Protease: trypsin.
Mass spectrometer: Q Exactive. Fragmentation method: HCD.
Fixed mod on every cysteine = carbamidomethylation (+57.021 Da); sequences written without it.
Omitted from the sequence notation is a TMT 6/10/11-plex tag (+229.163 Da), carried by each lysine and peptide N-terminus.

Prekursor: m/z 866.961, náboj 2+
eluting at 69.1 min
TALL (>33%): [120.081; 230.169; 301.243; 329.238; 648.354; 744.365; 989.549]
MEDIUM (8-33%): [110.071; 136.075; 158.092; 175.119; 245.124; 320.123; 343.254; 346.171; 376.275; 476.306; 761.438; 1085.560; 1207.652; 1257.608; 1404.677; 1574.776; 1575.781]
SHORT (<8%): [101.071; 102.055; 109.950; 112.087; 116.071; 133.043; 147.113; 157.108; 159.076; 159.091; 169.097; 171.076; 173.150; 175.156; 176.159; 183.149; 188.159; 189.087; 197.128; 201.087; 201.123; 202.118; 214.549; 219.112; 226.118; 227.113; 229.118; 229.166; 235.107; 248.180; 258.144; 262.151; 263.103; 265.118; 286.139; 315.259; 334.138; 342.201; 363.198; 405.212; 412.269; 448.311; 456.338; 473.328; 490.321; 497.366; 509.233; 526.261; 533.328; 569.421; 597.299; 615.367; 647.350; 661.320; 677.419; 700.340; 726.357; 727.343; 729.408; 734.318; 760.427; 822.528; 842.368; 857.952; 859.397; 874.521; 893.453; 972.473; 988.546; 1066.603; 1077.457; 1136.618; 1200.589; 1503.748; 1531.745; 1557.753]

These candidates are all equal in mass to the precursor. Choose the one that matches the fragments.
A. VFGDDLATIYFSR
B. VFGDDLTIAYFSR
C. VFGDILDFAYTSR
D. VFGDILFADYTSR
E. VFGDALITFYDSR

C. The matched b and y ions number 10 for A, 10 for B, 21 for C, 17 for D and 10 for E.

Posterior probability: 0.99
Labelled peaks:
230.17	cleaved tag
744.37	y6
648.35	b4
120.08	Imm-F
989.55	b7
329.24	b1
301.24	a1
136.08	Imm-Y
175.12	y1
1404.68	y12
1085.56	y9
761.44	b5
1257.61	y11
476.31	b2
158.09	y1-NH3
320.12	internal FGD
1207.65	b9
346.17	y3-NH3
245.12	y2-NH3
874.52	b6
1136.62	b8
112.09	Imm-R-NH3
262.15	y2
509.23	y4-NH3
363.20	y3
972.47	y8
229.12	internal DI
334.14	internal DFA
1200.59	y10
859.40	y7
597.30	y5
526.26	y4
857.95	p-H2O(2+)
448.31	a2
263.10	internal DF
201.12	internal DI-CO
726.36	y6-H2O
533.33	b3
842.37	y7-NH3
235.11	internal AY
219.11	internal FA
189.09	internal TS
286.14	internal GDI
265.12	internal YT
727.34	y6-NH3
171.08	internal TS-H2O
342.20	internal DIL
157.11	y1-H2O